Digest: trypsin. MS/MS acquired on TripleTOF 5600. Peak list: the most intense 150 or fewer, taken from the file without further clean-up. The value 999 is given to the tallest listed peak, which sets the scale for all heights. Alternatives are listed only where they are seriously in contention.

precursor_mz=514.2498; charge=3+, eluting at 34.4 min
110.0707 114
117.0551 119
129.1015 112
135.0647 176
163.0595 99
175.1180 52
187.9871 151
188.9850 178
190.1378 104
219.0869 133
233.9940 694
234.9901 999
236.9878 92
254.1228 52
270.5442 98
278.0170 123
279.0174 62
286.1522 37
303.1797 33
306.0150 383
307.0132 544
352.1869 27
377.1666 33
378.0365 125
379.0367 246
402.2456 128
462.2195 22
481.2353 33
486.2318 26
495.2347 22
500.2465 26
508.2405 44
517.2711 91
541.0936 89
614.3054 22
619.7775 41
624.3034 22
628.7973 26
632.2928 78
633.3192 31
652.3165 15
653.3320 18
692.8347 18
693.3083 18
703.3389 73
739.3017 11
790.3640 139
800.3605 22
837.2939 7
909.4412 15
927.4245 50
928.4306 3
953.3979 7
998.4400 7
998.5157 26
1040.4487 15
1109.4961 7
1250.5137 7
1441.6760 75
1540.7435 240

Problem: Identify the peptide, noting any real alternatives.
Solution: VGKEEAHSADDVQR - 0.99

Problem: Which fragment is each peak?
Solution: 175.1180: y1 | 303.1797: y2 | 402.2456: y3 | 517.2711: y4 | 632.2928: y5 | 703.3389: y6 | 790.3640: y7 | 927.4245: y8 | 692.8347: y12²⁺ | 462.2195: y12³⁺ | 1441.6760: y13 | 614.3054: b6 | 909.4412: b9 | 619.7775: b12²⁺ | 286.1522: y2-NH3 | 500.2465: y4-NH3 | 1109.4961: y10-H2O | 129.1015: a2 | 508.2405: precursor-H2O³⁺ | 110.0707: immonium H | 928.4306: y8 iso1